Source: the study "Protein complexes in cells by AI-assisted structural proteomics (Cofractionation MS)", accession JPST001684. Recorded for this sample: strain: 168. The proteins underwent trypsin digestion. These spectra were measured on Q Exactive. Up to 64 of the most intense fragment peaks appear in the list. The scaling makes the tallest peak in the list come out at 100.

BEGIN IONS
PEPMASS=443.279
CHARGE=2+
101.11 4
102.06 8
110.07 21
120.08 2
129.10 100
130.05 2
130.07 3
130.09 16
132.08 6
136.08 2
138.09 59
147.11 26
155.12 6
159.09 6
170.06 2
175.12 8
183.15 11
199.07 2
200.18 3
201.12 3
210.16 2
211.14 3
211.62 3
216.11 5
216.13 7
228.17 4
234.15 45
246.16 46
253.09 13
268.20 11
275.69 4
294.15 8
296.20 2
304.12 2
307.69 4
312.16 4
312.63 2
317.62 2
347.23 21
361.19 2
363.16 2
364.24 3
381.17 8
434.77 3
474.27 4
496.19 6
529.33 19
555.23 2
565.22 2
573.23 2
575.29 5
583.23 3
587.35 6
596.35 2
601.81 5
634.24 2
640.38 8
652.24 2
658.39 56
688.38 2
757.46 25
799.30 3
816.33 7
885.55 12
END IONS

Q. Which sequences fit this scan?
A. KVALLN(deam)AR, 0.99

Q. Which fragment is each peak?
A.
175.12  y1 +R
246.16  y2 +A
361.19  y3 +N(deam)
474.27  y4 +L
587.35  y5 +L
658.39  y6 +A
757.46  y7 +V
228.17  b2 +KV
210.16  b2-H2O
211.14  b2-NH3
101.11  a1
200.18  a2
434.77  precursor-NH3++
885.55  precursor

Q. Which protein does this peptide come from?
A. FMN-dependent NADH:quinone oxidoreductase 1 (azoR1, O35022), residues 137 to 144.

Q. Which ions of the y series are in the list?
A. y1, y2, y3, y4, y5, y6 and y7.

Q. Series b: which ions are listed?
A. b2.